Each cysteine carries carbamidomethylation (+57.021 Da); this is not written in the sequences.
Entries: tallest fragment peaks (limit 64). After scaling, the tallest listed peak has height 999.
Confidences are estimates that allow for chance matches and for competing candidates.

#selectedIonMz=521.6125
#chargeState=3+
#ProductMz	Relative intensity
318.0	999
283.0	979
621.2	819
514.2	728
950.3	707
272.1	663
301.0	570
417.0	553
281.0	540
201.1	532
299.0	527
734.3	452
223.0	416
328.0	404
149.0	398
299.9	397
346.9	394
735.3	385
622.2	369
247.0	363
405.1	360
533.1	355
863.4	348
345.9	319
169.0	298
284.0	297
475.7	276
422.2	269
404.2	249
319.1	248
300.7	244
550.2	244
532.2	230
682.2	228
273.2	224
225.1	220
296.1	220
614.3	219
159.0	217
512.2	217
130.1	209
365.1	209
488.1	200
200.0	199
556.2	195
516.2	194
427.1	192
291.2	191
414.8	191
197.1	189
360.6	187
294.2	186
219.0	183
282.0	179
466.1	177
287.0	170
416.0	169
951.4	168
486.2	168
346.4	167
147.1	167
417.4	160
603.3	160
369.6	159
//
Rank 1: M(+15.99)VAPVVSEIAQQFK
How sure: confident, 99%
PTMs: oxidation on M1
Calculated monoisotopic mass: 1561.8174 Da
Precursor error: -1.1 ppm
Explained intensity: 34%
Neutral mass: 1561.816 Da
Marked peaks: 147.1: y1, 219.0: a2, 247.0: b2, 294.2: y2, 318.0: b3, 404.2: y3-18, 422.2: y3, 475.7: y8(2+), 486.2: a5, 514.2: b5, 532.2: y4-18, 550.2: y4, 614.3: y11-18(2+), 621.2: y5, 622.2: y5 M+1, 734.3: y6, 863.4: y7, 950.3: y8, 951.4: y8 M+1

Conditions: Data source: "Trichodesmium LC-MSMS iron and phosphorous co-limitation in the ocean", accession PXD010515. Sample from Trichodesmium erythraeum IMS101. The sample: strain: IMS101. The enzyme used for digestion was trypsin. The mass spectrometer was Orbitrap Fusion. Fragment m/z values are accurate only to about 0.5.